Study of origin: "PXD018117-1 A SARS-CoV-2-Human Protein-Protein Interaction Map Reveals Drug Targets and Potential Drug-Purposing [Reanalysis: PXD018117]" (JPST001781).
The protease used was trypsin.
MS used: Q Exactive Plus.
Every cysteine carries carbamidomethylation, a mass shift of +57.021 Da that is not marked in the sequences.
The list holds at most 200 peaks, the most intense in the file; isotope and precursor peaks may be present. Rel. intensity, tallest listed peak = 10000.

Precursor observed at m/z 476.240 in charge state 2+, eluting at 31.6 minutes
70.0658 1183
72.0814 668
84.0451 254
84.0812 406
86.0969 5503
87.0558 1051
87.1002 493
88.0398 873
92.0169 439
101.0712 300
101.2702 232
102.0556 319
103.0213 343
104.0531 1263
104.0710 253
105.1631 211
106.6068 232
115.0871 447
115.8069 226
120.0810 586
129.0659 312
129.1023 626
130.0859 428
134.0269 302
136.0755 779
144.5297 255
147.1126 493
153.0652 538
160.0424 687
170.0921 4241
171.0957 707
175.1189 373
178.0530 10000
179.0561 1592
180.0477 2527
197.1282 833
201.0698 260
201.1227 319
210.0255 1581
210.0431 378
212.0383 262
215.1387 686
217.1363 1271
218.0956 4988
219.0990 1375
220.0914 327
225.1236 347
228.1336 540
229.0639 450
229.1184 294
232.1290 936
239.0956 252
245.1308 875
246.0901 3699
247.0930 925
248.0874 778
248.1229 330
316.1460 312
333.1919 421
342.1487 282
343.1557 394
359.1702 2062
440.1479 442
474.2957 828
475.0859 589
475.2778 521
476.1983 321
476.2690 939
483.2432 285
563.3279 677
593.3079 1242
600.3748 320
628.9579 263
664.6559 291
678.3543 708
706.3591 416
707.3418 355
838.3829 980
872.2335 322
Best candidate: LMNYPGTR
Chance of being right: 0.95
PTMs: none; Molecular formula: C41H66N12O12S; Share of listed intensity explained: 25%; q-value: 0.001
Matched peaks:
imm L/I: 86.0969
b3: 359.1702
a2: 217.1363
imm M: 104.0531
y5: 593.3079
imm P: 70.0658
imm N: 87.0558
y7: 838.3829
b2: 245.1308
imm Y: 136.0755
imm L/I M+1: 87.1002
y3: 333.1919
y1: 175.1189
y6: 707.3418
b3-NH3: 342.1487